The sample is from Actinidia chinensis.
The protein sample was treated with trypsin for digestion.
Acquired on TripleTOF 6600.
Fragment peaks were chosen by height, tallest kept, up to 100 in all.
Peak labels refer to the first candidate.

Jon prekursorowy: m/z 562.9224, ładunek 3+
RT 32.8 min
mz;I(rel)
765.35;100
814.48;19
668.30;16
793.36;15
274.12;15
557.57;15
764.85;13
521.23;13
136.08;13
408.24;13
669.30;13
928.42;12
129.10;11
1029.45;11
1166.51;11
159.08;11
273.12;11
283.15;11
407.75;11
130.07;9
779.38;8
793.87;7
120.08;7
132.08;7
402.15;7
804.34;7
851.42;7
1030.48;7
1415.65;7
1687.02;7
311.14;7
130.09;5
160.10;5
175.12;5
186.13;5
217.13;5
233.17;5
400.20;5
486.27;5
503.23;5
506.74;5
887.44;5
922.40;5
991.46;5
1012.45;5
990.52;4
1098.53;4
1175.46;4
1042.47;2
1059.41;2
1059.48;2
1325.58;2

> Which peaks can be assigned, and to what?
175.12 → y1 +R
668.30 → y4 +FC[Carbamidomethyl]W
765.35 → y5 +P
928.42 → y6 +Y
1029.45 → y7 +T
764.85 → y11²⁺
793.36 → y12²⁺ +G
159.08 → b2 +TG
273.12 → b3 +N
521.23 → b5 +FT
922.40 → b8 +HTY
1166.51 → b10 +PF
1012.45 → y7-NH3
503.23 → b5-H2O
120.08 → immonium F

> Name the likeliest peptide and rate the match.
1) TGNFTHTYPFC[Carbamidomethyl]WR (99%)

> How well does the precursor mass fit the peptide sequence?
Calculation gives m/z 562.9209, hence an error of +2.6 ppm.

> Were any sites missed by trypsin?
Count: 0.

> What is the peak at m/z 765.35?
The ion y5 gives the peak at m/z 765.35; it corresponds to the last 5 residues (PFCWR), charge 1+.